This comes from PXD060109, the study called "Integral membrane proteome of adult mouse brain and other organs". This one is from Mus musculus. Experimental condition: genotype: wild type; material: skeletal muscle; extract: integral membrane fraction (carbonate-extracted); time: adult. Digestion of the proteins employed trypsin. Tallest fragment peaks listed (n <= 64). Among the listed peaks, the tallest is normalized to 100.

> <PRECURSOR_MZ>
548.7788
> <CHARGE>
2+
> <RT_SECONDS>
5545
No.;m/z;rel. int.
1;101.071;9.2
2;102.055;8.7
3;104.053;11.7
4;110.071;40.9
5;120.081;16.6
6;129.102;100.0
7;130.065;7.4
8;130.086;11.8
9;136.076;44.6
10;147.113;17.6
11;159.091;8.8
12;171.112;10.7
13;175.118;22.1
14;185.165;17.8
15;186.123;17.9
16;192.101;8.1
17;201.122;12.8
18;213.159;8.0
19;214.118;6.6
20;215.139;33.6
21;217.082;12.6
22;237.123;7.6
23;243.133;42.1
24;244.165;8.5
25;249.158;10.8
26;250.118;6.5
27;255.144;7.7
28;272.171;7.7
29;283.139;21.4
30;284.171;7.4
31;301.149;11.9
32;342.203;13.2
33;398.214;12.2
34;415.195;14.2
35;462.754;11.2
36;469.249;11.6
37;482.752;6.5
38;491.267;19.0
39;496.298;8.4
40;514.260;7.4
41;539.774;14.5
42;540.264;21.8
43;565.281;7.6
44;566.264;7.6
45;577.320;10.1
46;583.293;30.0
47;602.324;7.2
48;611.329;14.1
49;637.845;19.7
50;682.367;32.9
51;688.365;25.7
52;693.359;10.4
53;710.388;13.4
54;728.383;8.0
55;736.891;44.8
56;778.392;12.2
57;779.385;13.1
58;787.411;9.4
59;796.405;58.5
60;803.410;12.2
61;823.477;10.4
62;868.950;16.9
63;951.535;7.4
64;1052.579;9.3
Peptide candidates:
1. DGKNVNAGGHK | 0.99
Formula: C44H73N17O16
Monoisotopic mass: 1095.5421 Da
Matched intensity: 44%
Bond coverage: 9 of 10
Observed mass: 1095.543 Da
Cleavage: one end was not made by the enzyme
Stretches of unproven order: none
Peak labels:
129.102,y1-H2O
796.405,y8
110.071,Imm-H
682.367,y7
583.293,y6
540.264,precursor-NH3^2+
283.139,b3-H2O
491.267,y10^2+
147.113,y1
539.774,precursor-H2O^2+
415.195,b4
779.385,y8-NH3
398.214,y4
301.149,b3
130.086,y1-NH3
469.249,y5
462.754,y9^2+
566.264,y6-NH3
514.260,b5
284.171,y2
482.752,y10-NH3^2+